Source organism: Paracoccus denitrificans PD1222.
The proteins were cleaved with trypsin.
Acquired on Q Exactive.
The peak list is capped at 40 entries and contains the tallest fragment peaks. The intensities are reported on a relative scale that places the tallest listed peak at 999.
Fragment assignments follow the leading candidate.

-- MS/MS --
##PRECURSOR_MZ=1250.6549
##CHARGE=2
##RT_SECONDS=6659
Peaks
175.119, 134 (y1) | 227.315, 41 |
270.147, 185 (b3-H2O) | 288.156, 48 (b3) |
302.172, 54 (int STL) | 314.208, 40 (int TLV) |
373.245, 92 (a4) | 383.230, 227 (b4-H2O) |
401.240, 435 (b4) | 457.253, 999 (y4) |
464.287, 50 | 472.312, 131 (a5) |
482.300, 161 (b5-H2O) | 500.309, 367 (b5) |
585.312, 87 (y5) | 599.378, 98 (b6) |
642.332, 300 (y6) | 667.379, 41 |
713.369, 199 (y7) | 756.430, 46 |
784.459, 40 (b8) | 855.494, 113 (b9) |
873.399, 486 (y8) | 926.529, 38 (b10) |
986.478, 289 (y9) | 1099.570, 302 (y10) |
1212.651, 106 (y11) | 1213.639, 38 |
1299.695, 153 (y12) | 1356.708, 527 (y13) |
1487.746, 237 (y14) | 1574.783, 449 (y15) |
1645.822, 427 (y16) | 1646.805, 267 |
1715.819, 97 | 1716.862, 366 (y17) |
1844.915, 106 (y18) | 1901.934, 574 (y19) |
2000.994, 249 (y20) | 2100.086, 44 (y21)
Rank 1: VSTLVVGQAASMGSLLLC[+57.0215]AGQPGQR 99%
PTMs: carbamidomethylation on C18; Elemental formula: C105H182N32O34S2; Precursor mass error: +0.6 ppm; Explained intensity: 93%; Cleavages seen: 20 of 24; Source protein: ATP-dependent Clp protease proteolytic subunit (clpP, A1B1H6); Position in protein: 97-121; Protein's organism: Paracoccus denitrificans; Neutral mass: 2499.295 Da; Stretches of unproven order: V1-T3, P22-Q24